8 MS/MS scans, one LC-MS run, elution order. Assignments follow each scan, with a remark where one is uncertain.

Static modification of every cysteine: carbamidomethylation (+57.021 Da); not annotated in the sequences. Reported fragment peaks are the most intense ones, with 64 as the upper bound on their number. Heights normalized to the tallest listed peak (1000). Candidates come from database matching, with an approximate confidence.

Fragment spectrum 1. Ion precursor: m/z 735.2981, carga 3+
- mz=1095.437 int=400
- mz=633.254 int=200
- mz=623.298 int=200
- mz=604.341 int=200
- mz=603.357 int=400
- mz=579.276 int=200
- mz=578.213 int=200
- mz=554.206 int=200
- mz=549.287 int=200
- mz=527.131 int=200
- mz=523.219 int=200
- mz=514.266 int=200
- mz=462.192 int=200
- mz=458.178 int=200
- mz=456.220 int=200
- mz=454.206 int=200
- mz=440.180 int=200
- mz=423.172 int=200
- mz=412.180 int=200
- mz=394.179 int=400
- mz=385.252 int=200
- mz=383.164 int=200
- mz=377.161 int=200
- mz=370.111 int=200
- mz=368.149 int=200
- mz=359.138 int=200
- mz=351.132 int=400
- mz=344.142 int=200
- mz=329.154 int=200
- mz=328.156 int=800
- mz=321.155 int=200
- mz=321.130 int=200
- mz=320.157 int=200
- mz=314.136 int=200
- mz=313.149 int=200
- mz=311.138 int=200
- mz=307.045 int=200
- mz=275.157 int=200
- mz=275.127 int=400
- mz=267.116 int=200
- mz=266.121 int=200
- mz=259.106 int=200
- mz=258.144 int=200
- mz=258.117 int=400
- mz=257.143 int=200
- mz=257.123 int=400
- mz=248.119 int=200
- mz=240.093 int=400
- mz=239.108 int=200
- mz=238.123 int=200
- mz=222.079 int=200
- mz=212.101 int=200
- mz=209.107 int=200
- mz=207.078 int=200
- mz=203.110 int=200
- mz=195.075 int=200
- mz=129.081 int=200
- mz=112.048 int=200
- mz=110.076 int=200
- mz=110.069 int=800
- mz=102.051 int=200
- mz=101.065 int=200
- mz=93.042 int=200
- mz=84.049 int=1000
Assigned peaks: no ion series assigned
Candidate: no confident match

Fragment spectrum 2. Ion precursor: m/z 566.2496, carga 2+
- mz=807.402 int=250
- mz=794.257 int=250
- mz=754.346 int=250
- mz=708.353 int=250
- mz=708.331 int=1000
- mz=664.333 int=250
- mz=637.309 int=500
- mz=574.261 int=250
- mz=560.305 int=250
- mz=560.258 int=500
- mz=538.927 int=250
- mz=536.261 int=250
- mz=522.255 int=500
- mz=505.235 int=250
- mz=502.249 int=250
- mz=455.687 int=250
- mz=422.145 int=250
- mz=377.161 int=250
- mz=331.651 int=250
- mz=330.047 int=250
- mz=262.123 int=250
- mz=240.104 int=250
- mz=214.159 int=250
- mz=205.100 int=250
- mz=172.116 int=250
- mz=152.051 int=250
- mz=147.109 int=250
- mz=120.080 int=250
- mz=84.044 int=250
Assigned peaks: no ion series assigned
Candidate: none found

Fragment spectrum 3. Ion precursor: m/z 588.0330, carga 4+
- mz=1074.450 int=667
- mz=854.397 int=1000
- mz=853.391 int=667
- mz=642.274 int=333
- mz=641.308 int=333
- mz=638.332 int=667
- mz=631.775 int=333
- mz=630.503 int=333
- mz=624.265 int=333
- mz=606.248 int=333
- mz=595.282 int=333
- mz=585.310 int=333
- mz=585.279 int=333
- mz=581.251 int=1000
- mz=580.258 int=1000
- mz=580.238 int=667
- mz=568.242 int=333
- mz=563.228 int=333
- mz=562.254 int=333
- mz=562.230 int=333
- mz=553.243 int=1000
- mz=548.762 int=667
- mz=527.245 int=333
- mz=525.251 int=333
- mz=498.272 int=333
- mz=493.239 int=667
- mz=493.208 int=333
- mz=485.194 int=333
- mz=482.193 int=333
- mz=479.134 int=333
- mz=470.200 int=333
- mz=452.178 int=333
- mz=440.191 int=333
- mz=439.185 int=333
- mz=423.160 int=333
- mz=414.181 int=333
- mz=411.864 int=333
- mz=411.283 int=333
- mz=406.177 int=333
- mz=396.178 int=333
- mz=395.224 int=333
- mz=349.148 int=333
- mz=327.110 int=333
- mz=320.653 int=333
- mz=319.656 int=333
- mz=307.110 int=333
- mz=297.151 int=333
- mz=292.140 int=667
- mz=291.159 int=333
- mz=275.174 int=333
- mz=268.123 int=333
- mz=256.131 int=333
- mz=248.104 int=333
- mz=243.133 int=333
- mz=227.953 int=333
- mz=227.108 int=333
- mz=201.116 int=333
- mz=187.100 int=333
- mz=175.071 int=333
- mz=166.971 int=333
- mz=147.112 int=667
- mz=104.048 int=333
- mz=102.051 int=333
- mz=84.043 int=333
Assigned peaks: y1 (147.112); y3 (291.159); y4 (406.177); y5 (493.239); y6 (580.258); y9 (853.391); b4 (439.185); b5 (553.243); b11 2+ (548.762); y6-H2O (562.254); y6-NH3 (563.228); b3-H2O (292.140); b5-H2O 2+ (268.123); int. THEN (482.193); immonium E-H2O (84.043)
Candidate: ATHENIASSQGMAVVSSVSSDGSK
Assignment confidence: strong, 90%

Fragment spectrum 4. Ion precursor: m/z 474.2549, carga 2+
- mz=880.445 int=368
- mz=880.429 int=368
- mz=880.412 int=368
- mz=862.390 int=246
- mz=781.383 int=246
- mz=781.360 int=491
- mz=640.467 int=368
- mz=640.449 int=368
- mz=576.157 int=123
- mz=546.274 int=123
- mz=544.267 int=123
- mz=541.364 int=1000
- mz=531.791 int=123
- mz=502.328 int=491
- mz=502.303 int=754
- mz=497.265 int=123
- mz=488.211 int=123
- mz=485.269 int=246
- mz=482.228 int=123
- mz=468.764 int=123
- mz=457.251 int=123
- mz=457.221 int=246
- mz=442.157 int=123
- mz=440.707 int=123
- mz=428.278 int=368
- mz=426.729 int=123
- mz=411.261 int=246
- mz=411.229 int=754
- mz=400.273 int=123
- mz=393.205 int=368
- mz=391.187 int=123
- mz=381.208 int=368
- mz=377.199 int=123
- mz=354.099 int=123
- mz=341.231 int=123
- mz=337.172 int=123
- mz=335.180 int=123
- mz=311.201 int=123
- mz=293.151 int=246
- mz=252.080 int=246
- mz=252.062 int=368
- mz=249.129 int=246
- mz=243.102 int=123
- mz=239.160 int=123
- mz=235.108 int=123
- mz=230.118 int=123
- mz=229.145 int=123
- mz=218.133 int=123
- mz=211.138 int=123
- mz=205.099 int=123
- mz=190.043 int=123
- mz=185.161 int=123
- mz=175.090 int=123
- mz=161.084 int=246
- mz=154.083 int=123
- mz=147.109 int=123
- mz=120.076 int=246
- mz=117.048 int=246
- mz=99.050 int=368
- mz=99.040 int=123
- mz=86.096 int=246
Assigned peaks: no ion series assigned
Candidate: unknown

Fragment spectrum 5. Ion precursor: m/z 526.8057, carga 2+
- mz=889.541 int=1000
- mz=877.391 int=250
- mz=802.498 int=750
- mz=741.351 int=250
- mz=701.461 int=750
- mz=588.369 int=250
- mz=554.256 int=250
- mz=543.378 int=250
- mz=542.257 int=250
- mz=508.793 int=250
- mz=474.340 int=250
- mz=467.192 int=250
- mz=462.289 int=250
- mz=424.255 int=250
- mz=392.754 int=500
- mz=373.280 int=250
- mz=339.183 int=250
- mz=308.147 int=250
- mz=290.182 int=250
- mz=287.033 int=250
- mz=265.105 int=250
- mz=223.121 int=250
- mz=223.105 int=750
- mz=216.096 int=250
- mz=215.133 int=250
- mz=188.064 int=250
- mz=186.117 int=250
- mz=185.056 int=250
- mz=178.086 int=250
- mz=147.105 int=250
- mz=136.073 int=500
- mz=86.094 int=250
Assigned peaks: y3 (373.280); y4 (474.340); y5 (588.369); y6 (701.461); y7 (802.498); y8 (889.541); y7-H2O 2+ (392.754); a2 (223.105); int. NT (216.096); immonium L/I (86.094); immonium Y (136.073)
Candidate: YSTLNTLIK
Assignment confidence: moderate, 75%
Competing matches: YSTLTNLIK - very weak, 20%

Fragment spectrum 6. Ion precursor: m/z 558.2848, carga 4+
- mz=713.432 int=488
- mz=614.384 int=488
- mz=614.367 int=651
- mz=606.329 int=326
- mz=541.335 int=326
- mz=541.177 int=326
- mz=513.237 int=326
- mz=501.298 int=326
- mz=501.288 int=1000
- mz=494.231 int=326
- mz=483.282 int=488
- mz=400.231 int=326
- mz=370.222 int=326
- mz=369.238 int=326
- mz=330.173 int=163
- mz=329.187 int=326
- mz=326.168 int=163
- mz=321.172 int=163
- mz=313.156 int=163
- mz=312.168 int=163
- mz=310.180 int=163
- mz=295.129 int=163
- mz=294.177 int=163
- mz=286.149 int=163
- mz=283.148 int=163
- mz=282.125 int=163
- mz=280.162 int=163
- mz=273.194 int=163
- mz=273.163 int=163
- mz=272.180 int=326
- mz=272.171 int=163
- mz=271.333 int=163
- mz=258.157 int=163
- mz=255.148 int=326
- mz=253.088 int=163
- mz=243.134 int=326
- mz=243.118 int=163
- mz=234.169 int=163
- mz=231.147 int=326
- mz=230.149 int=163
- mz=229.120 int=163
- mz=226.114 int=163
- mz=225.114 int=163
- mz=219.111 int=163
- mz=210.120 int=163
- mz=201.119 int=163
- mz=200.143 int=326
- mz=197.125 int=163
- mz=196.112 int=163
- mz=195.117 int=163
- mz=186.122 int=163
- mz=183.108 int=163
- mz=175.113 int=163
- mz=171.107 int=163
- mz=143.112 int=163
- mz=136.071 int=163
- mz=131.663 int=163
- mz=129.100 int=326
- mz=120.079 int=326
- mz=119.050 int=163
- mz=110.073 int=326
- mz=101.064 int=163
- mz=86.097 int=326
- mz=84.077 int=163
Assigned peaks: y1 (175.113); y2 (272.171); y3 (329.187); y4 (400.231); y5 (501.288); y6 (614.367); y7 (713.432); y2-NH3 (255.148); y3-NH3 (312.168); y5-H2O (483.282); b3-H2O (313.156); int. GAP (226.114); immonium L/I (86.097); immonium F (120.079)
Candidate: QTTAFGAPVWDDNNVITAGPR
Assignment confidence: strong, 90%

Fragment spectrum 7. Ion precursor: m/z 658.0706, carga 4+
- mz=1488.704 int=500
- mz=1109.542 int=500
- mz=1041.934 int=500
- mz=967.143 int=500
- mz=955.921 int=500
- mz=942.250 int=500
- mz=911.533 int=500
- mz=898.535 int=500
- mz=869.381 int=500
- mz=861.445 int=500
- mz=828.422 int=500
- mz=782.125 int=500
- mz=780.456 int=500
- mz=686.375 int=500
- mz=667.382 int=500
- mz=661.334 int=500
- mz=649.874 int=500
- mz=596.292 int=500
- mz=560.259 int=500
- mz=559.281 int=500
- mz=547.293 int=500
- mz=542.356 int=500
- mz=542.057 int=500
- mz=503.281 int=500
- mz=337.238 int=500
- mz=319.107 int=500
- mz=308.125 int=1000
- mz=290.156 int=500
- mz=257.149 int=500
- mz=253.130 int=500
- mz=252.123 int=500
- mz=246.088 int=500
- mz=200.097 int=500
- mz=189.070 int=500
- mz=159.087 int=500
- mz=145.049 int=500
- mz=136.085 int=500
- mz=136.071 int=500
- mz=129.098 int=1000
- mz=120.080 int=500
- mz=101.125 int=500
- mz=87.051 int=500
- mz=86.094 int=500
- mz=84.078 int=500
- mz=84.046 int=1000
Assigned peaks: no ion series assigned
Candidate: no confident match

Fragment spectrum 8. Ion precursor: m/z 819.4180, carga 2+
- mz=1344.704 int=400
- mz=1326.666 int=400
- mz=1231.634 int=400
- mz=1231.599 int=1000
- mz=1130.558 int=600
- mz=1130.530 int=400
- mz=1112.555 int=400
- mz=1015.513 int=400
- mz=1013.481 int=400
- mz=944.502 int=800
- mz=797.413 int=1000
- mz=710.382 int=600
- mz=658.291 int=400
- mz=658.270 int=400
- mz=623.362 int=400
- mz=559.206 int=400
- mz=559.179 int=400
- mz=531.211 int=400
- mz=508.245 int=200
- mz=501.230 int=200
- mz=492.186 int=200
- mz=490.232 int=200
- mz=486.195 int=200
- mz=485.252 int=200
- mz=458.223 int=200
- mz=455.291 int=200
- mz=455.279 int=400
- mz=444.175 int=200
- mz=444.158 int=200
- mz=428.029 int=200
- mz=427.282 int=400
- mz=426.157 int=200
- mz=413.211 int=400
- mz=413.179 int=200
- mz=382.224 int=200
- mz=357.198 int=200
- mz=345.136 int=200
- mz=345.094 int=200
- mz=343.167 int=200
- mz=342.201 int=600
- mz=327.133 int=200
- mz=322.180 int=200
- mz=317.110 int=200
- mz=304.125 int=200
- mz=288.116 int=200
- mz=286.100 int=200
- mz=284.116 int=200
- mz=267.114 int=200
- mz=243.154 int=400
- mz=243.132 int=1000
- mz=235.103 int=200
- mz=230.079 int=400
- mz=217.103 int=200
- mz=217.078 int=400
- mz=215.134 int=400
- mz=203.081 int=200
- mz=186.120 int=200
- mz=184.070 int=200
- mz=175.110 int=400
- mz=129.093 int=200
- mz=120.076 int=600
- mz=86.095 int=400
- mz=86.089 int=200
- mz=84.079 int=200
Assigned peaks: no ion series assigned
Candidate: unidentified

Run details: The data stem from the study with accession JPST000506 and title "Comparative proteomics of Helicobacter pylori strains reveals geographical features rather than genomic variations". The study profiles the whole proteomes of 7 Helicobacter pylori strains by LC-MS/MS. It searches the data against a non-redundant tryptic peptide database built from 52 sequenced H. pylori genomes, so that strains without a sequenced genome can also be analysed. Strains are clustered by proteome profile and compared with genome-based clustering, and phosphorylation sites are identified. The protease used was trypsin.